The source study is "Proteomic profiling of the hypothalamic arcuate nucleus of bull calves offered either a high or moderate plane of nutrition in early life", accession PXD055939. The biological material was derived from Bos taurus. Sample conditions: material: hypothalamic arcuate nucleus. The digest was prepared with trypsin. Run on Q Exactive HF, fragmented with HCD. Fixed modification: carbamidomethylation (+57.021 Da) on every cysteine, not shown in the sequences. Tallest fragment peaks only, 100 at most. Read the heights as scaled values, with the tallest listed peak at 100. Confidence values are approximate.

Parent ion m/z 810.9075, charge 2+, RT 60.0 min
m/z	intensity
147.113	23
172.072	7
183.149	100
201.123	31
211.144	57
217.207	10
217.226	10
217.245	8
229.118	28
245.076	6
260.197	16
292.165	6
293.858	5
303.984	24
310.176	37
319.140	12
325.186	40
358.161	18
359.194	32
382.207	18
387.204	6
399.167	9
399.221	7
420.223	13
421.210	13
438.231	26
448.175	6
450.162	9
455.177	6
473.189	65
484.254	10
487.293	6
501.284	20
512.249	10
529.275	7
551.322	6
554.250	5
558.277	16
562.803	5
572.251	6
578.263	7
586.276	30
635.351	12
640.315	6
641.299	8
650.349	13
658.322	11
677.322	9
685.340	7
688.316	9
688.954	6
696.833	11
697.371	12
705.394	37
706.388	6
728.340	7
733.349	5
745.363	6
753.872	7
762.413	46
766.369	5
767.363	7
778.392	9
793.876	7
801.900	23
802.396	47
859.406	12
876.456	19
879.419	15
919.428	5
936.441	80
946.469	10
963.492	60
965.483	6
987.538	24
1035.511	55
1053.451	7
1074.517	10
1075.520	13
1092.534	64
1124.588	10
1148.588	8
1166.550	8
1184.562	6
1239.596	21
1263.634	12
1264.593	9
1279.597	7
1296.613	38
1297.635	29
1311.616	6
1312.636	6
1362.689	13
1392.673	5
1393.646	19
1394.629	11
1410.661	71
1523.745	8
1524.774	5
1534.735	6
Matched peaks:
m/z 147.11: y1 +K
m/z 310.18: y2 +Y
m/z 438.23: y3 +Q
m/z 551.32: y4 +L
m/z 705.39: y6 +PG
m/z 762.41: y7 +G
m/z 876.46: y8 +N
m/z 963.49: y9 +S
m/z 1092.53: y10 +E
m/z 1239.60: y11 +F
m/z 1296.61: y12 +G
m/z 1410.66: y13 +N
m/z 1523.75: y14 +L
m/z 211.14: b2 +PL
m/z 325.19: b3 +N
m/z 382.21: b4 +G
m/z 529.28: b5 +F
m/z 658.32: b6 +E
m/z 745.36: b7 +S
m/z 859.41: b8 +N
m/z 1311.62: b13
m/z 292.17: y2-H2O
m/z 420.22: y3-H2O
m/z 421.21: y3-NH3
m/z 946.47: y9-NH3
m/z 1074.52: y10-H2O
m/z 1075.52: y10-NH3
m/z 1279.60: y12-NH3
m/z 1392.67: y13-H2O
m/z 1393.65: y13-NH3
m/z 696.83: y13-H2O²⁺
m/z 753.87: y14-NH3²⁺
m/z 512.25: b5-NH3
m/z 640.32: b6-H2O
m/z 641.30: b6-NH3
m/z 1053.45: b11-NH3
m/z 1166.55: b12-NH3
m/z 183.15: a2
m/z 501.28: a5
m/z 801.90: precursor-H2O²⁺
m/z 802.40: precursor-NH3²⁺
m/z 172.07: NG internal
m/z 319.14: NGF internal
Likeliest peptide: PLNGFESNGPGLQYK
Confidence in the match: 99%
Modified residues: none; Calculated mass: 1619.7944 Da; Explained intensity: 55%; Cleavages seen: 13 of 14; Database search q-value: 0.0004; Neutral mass: 1619.800 Da